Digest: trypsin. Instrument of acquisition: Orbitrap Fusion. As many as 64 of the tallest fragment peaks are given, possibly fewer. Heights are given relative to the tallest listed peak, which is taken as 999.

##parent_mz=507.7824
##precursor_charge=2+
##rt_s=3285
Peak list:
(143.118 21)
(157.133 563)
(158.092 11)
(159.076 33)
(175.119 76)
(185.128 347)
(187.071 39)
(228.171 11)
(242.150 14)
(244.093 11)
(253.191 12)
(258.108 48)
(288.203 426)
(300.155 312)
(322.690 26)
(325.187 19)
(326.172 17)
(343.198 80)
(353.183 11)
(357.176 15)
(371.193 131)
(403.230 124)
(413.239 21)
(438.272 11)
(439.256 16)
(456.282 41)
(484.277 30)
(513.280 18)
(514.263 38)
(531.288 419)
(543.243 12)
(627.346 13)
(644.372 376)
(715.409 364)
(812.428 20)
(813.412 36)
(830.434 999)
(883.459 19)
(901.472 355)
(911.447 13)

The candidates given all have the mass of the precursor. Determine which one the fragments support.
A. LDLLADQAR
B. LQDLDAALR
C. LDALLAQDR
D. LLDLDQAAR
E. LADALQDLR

LADALQDLR (E). Ion matches (b and y): 2 for A, 5 for B, 5 for C, 2 for D and 13 for E.

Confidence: confident
Fragment ions: 157.13 a2; 158.09 y1-NH3; 159.08 int(AD-CO); 175.12 y1; 185.13 b2; 187.07 int(AD); 242.15 int(LQ); 244.09 int(QD); 258.11 int(ADA); 288.20 y2; 300.16 b3; 322.69 y5^2; 343.20 a4; 353.18 b4-H2O; 357.18 int(LQD); 371.19 b4; 403.23 y3; 456.28 a5; 484.28 b5; 513.28 y4-H2O; 514.26 y4-NH3; 531.29 y4; 627.35 y5-NH3; 644.37 y5; 715.41 y6; 812.43 y7-H2O; 813.41 y7-NH3; 830.43 y7; 883.46 y8-H2O; 901.47 y8